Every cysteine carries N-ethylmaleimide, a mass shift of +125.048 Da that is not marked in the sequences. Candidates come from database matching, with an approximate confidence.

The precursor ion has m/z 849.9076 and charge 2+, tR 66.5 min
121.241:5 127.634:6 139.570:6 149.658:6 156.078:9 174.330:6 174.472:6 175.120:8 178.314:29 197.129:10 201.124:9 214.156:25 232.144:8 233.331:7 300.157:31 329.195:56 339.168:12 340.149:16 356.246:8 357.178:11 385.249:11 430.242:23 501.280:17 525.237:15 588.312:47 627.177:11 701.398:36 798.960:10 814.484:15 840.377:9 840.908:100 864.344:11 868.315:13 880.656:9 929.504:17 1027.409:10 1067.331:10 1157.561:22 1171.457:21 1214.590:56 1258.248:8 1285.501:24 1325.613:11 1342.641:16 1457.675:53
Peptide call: QLDQGCDLLSATPGR (99%)
PTMs: only the fixed ones; Calculated mass: 1697.8043 Da; Intensity explained: 70%; Measured neutral mass: 1697.801 Da
Fragment annotation: 175.120: y1 | 201.124: int LS | 214.156: a2 | 232.144: y2 | 329.195: y3 | 339.168: b3-H2O | 340.149: b3-NH3 | 357.178: b3 | 385.249: int LLSA | 430.242: y4 | 501.280: y5 | 525.237: b5-NH3 | 588.312: y6 | 701.398: y7 | 814.484: y8 | 840.908: precursor-H2O++ | 868.315: b7-NH3 | 929.504: y9 | 1157.561: y10 | 1214.590: y11 | 1325.613: y12-NH3 | 1342.641: y12 | 1457.675: y13

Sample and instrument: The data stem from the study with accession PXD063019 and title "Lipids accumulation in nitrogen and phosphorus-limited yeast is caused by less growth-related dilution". Organisms in this study: Yarrowia lipolytica and Rhodotorula toruloides. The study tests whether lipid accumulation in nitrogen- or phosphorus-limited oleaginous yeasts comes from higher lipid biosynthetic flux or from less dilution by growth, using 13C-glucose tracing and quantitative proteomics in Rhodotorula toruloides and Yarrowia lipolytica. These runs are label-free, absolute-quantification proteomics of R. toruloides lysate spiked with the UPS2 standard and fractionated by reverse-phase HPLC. Sample details: strain: IFO0880; material: cells; method: label-free data-dependent acquisition, Orbitrap Fusion Lumos. The protease used was trypsin. The fragments were produced by HCD.